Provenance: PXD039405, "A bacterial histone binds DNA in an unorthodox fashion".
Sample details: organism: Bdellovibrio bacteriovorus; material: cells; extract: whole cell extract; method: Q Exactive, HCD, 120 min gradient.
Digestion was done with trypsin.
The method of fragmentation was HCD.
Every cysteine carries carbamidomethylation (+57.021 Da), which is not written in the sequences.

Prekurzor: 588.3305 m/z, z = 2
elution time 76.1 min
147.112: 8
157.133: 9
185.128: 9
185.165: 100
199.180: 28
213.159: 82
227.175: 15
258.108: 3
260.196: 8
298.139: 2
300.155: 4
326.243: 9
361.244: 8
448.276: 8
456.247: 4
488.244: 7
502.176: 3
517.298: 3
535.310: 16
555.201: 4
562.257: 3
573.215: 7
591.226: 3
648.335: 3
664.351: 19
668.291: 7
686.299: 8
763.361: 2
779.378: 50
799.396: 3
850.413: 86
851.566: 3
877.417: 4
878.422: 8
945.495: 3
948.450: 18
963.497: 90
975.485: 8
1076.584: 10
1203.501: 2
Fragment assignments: 147.112 = y1 +K | 260.196 = y2 +I | 361.244 = y3 +T | 448.276 = y4 +S | 535.310 = y5 +S | 664.351 = y6 +E | 779.378 = y7 +D | 850.413 = y8 +A | 963.497 = y9 +L | 1076.584 = y10 +L | 213.159 = b2 +VL | 326.243 = b3 +L | 517.298 = y5-H2O | 945.495 = y9-H2O | 185.165 = a2 | 157.133 = internal LA-CO | 185.128 = internal LA | 199.180 = internal LL-CO | 227.175 = internal LL | 300.155 = internal LAD
Hits:
#1 VLLADESSTIK 99%
Molecular formula: C51H90N12O19 | Theoretical neutral mass: 1174.6445 Da | Mass error: +1.6 ppm | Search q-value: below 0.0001 | Protein's organism: Bdellovibrio bacteriovorus | Observed mass: 1174.646 Da | Stretches of unproven order: none